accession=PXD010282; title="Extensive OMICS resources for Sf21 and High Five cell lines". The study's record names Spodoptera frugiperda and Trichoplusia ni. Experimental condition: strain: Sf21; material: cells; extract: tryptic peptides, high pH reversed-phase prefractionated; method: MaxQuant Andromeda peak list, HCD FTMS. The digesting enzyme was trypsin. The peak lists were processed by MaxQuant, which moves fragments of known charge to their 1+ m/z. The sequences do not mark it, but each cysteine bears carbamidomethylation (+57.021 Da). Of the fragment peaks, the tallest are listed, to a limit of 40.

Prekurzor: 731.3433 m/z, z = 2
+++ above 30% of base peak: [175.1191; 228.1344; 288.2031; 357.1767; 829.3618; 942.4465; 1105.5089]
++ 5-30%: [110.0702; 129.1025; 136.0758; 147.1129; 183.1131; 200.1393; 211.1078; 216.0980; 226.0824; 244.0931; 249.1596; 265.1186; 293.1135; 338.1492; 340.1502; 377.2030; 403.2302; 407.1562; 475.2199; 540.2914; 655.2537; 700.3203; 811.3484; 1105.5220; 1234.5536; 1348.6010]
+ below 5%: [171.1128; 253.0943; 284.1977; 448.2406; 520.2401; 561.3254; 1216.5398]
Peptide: INEYIECHDIR
Confidence: very high
PTMs: only the fixed ones
Molecular formula: C62H96N18O21S
Monoisotopic mass: 1460.6718 Da
Precursor mass error: +0.2 ppm
Explained intensity: 87%
Measured neutral mass: 1460.672 Da
Ion assignments: 288.2031: y2 | 829.3618: y6 | 942.4465: y7 | 228.1344: b2 | 1105.5089: y8 | 175.1191: y1 | 357.1767: b3 | 700.3203: y5 | 244.0931: internal NE | 136.0758: imm. Y | 1234.5536: y9 | 407.1562: internal NEY | 110.0702: imm. H | 211.1078: b2-NH3 | 340.1502: b3-NH3 | 226.0824: internal NE-H2O | 540.2914: y4 | 216.0980: internal NE-CO | 811.3484: y6-H2O | 403.2302: y3 | 265.1186: internal EY-CO | 200.1393: a2 | 293.1135: internal EY | 1348.6010: y10 | 1216.5398: y9-H2O | 520.2401: b4 | 253.0943: internal HD